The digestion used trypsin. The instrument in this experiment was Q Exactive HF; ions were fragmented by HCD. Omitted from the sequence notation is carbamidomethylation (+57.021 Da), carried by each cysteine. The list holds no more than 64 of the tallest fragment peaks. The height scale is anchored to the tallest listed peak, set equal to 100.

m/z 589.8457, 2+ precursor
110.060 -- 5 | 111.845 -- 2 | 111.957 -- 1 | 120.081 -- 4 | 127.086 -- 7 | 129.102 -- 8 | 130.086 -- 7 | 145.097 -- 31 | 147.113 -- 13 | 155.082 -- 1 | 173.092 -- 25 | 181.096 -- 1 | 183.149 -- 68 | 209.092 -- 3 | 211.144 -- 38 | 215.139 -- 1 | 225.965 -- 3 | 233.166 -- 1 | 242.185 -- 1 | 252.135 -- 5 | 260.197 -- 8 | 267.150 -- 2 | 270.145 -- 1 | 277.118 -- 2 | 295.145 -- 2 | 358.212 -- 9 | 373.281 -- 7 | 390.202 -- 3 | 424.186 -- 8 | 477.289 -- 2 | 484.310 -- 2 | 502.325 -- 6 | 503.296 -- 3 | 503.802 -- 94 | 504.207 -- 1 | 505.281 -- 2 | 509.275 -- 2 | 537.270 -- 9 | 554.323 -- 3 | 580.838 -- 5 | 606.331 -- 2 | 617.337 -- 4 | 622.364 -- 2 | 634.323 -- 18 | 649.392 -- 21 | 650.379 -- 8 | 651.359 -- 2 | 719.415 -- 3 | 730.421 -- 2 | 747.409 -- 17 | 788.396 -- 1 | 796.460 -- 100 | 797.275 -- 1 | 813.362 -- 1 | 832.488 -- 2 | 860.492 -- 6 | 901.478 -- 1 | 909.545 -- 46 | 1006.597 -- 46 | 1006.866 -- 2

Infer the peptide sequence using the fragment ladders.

The uncharged mass of the precursor at m/z 589.8457 (2+) is 1177.677 Da.

y-ion ladder, read starting at the C-terminus, from H2O plus a proton (19.018):
y1 147.113: +128.095 = K
y2 260.197: +113.084 = L/I
y3 373.281: +113.084 = L/I
y4 502.325: +129.044 = E
y5 649.392: +147.067 = F
y6 796.460: +147.068 = F
y7 909.545: +113.085 = L/I
y8 1006.597: +97.052 = P
MH+ - last y ion: 172.09 = a gap that fits A + T (order open)

b ladder (N-terminus first), start = proton (1.007):
b2 173.092: +172.085 = a gap that fits A + T (order open)
b3 270.145: +97.053 = P

Partial sequence: [gap 172.085]PLFFELLK. Each L may be isoleucine.

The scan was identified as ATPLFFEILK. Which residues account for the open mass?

- AT: calculated 172.085, observed 172.085
The peptide's calculated mass is 1177.675 Da.

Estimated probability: 99%
Peak assignments: y6 (796.460) | y8 2+ (503.802) | internal PL-CO (183.149) | y7 (909.545) | y8 (1006.597) | internal PL (211.144) | a2 (145.097) | b2 (173.092) | y5 (649.392) | internal PLFFE (634.323) | internal PLFFEI (747.409) | y1 (147.113) | internal LFFE (537.270) | internal PLF (358.212) | y1-H2O (129.102) | internal FFE (424.186) | y2 (260.197) | y1-NH3 (130.086) | y3 (373.281) | y4 (502.325) | precursor-H2O 2+ (580.838) | b3-H2O (252.135) | immonium F (120.081) | internal FEI (390.202) | y9 2+ (554.323) | internal PLFF (505.281) | internal FF (295.145) | internal FE (277.118) | internal FF-CO (267.150) | y4-H2O (484.310) | b3 (270.145) | b7-H2O (788.396) | b2-H2O (155.082) | b8-H2O (901.478) | y2-H2O (242.185)